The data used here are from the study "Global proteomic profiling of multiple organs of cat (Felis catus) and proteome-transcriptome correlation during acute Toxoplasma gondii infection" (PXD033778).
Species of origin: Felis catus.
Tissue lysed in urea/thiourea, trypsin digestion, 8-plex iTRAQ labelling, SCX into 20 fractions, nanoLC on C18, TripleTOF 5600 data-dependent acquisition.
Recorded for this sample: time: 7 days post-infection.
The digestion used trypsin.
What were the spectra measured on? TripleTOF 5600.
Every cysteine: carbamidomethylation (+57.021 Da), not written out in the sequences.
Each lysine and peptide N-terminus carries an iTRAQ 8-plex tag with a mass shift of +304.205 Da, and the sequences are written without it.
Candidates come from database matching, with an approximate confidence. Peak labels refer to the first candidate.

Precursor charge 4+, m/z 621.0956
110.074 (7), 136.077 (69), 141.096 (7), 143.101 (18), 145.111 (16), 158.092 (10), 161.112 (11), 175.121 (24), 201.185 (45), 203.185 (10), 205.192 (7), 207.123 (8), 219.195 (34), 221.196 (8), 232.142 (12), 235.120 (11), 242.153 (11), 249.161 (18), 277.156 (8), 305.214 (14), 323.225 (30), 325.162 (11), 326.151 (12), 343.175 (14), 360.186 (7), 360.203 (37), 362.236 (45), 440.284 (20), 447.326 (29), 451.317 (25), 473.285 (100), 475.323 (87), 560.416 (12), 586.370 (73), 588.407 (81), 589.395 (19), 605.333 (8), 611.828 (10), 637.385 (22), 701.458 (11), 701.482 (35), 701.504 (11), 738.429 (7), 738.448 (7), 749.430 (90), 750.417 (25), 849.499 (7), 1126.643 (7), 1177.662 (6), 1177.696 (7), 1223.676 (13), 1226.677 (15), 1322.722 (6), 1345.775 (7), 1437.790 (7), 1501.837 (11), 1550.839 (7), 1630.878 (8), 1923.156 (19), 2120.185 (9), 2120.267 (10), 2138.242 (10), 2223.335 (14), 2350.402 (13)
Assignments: imm. Y = 136.077, whole tag = 305.214, y1 = 451.317, b8-17^2 = 605.333, y3 = 637.385, y4 = 738.429, b8 = 1226.677, b10 = 1501.837, b11 = 1630.878
Peptide candidates: {"FGLRPYTSFQELTGEK": "90%"}
PTMs: only the fixed ones
Chemical formula: C100[13C]14H177N27[15N]2O32
Mass error: +0.3 ppm
Bond coverage: 6 of 15